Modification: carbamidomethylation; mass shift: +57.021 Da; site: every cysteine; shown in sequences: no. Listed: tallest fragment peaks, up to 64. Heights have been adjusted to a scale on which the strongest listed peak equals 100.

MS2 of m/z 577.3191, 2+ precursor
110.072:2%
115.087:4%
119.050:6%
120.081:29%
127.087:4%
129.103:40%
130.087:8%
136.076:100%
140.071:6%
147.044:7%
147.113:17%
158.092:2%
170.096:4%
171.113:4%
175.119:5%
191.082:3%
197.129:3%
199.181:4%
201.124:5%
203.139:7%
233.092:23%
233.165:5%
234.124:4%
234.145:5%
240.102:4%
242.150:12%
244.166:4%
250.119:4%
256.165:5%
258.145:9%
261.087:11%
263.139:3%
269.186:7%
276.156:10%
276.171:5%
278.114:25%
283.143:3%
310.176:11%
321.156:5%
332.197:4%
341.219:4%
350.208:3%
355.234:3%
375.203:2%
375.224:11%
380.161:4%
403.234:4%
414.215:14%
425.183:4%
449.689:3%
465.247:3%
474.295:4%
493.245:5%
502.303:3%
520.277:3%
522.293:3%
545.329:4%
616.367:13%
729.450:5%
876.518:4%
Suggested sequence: YNFIAAVVEK, probability 0.99
Error: +5.0 ppm | From protein: HtrA serine peptidase 4 (HTRA4, F6QQ32) | Species: Equus caballus
Matched peaks:
y1	147.113
y2	276.156
y3	375.224
y4	474.295
y5	545.329
y6	616.367
y7	729.450
y8	876.518
b2	278.114
b3	425.183
y1-18	129.103
y1-17	130.087
y2-18	258.145
b2-17	261.087
a2	250.119
internal-AV	171.113
internal-AAV	242.150
internal-IAA	256.165
internal-FIA	332.197
internal-AAVV	341.219
internal-IAAV	355.234
internal-NFI	375.203
internal-FIAA	403.234
F immonium	120.081
Y immonium	136.076

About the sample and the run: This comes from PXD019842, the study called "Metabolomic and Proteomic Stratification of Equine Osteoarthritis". The origin of the sample is Equus caballus. Conditions of this sample: material: synovial fluid; extract: ProteoMiner depleted. Digestion: trypsin. The mass spectrometer used for acquisition was Q Exactive.